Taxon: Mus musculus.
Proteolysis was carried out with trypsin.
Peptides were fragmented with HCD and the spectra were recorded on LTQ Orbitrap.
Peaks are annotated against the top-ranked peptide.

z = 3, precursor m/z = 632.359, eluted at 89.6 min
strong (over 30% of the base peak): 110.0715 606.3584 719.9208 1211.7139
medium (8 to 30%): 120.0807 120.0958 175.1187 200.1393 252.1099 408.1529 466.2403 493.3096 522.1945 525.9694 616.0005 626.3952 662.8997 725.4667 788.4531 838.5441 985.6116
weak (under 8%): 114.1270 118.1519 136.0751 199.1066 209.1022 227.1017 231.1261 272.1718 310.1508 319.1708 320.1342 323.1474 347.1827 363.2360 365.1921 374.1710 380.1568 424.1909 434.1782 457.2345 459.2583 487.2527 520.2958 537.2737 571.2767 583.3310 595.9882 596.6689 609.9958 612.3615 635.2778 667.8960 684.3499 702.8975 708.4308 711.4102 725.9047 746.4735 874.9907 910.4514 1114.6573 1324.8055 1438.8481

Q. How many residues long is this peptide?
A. A total of 16 residues.

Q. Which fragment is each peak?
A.
- y10(2+), 606.3584
- y10, 1211.7139
- y12(2+), 719.9208
- immonium H, 110.0715
- y13(3+), 525.9694
- y11(2+), 662.8997
- a1, 120.0958
- y1, 175.1187
- y6, 725.4667
- y8(2+), 493.3096
- y4, 466.2403
- y5, 626.3952
- int HN, 252.1099
- y13(2+), 788.4531
- immonium F, 120.0807
- y8, 985.6116
- y7, 838.5441
- y9, 1114.6573
- int PE, 227.1017
- y11, 1324.8055
- int PEF, 374.1710
- int PEFIVK[Dimethyl:2H(4)], 746.4735
- y12-NH3(2+), 711.4102
- int AH, 209.1022
- y12, 1438.8481
- int AHN, 323.1474
- y15(3+), 583.3310
- b2-H2O, 231.1261
- y3, 319.1708
- y6(2+), 363.2360
- b8, 910.4514
- int TAHN, 424.1909
- b4, 457.2345
- int LPEF, 487.2527
- b5, 571.2767
- int HNL, 365.1921
- int TAH, 310.1508
- y6-NH3, 708.4308
- int PE-CO, 199.1066

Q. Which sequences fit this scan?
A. [Dimethyl:2H(4)]-DTAHNLPEFIVK[Dimethyl:2H(4)]FGSR
Certainty: 90%